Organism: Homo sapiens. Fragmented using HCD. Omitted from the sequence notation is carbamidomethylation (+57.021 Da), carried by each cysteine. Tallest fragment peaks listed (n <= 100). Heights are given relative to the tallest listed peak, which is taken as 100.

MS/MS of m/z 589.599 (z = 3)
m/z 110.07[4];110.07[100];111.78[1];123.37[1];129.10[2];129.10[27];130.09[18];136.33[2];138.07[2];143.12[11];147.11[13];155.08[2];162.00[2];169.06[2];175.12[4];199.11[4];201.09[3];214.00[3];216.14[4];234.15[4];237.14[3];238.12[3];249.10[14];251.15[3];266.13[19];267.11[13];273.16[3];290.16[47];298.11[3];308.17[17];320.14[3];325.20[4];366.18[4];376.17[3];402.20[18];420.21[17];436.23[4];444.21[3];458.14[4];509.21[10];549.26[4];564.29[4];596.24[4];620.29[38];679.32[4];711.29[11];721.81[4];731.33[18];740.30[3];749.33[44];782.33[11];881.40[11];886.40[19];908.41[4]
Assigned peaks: 110.07 (immonium H) | 749.33 (y7) | 620.29 (y6) | 129.10 (y1-H2O) | 886.40 (y8) | 266.13 (y5-H2O²⁺) | 731.33 (y7-H2O) | 130.09 (y1-NH3) | 402.20 (y4-H2O) | 420.21 (y4) | 249.10 (int HE-H2O) | 147.11 (y1) | 267.11 (int HE) | 881.40 (b7) | 782.33 (b6) | 509.21 (int HQQD) | 549.26 (y5) | 216.14 (y2-H2O) | 366.18 (int VHE) | 234.15 (y2) | 237.14 (int VH) | 201.09 (int EA) | 273.16 (y3-H2O) | 251.15 (b2)
Suggested sequence: LHQQDCVHEAEEGSK (99%)
Modified residues: only the fixed ones; Chemical formula: C71H111N23O28S; Calculated mass: 1765.7690 Da; Matched intensity: 72%; Cleavages seen: 9 of 14; Order not fixed by the main ion series: L1-H2, Q3-C6, E12-G13